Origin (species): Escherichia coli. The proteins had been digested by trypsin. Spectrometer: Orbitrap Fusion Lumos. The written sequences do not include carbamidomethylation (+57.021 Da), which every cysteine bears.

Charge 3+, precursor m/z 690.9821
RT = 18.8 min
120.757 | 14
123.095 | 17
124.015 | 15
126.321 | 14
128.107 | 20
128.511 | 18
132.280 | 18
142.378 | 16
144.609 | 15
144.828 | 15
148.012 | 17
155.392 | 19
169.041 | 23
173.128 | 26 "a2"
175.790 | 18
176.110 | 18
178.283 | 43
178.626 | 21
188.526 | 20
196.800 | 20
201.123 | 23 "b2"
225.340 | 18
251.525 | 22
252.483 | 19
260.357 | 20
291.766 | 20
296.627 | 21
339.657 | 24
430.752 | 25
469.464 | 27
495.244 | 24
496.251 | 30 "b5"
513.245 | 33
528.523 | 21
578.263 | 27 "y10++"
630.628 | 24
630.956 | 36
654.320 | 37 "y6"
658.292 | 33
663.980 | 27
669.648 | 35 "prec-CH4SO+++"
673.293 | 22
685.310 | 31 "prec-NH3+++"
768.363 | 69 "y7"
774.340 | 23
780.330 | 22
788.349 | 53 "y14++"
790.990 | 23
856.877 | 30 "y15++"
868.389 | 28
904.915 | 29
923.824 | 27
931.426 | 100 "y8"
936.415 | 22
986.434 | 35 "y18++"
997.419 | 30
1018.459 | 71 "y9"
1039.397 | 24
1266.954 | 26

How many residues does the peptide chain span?
The peptide is 19 residues long.

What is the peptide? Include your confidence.
VTASHTTAM(ox)HSYNGAYTSR
Posterior probability: 99%
Other possibilities: none in contention